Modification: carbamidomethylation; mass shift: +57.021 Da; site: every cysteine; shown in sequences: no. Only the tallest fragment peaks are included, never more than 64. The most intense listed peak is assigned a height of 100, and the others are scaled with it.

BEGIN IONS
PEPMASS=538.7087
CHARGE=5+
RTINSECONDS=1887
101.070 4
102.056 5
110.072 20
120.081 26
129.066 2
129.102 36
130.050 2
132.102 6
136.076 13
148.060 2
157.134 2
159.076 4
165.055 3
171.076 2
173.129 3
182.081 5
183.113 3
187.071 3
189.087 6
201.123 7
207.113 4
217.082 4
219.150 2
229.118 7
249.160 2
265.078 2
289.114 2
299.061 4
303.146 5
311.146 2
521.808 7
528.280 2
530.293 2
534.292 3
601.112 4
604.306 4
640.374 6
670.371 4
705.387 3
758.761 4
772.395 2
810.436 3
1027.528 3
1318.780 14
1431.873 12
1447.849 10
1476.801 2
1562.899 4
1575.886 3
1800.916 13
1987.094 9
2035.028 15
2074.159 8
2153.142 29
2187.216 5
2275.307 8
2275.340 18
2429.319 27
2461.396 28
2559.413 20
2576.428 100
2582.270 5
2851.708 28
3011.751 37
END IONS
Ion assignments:
y2 +HF 303.146
y12 1447.849
y19 2275.340
y21 +AD 2461.396
y22 +D 2576.428
b2 +ID 229.118
b7 772.395
b12 2+ 670.371
y22-NH3 2559.413
a2 201.123
immonium Q 101.070
immonium H 110.072
immonium F 120.081
Peptide call: IDADTKQITQKPKKKLSVLNHHF
Posterior probability: 90%
Modifications: none | Calculated monoisotopic mass: 2688.5075 Da | Bond coverage: 7 of 22 | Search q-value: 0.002 | Protein: GPI inositol-deacylase (Pgap1, Q3UUQ7) | Order not fixed by the main ion series: A3-D4, T5-Q7, I8-K11, K13-H21, H22-F23

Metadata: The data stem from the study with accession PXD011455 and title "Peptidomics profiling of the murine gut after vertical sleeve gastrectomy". Sample from Mus musculus. The study asks whether raised plasma GLP-1 and PYY after bariatric surgery come from changes in gut hormone production. Peptides were profiled in stomach, intestinal regions and pancreas of mice after vertical sleeve gastrectomy or sham surgery. Sample conditions: extract: 80% acetonitrile supernatant, HLB solid phase extraction, reduced and alkylated peptides. A protease was not used on the sample before the peptides were measured. Mass spectrometer: Q Exactive.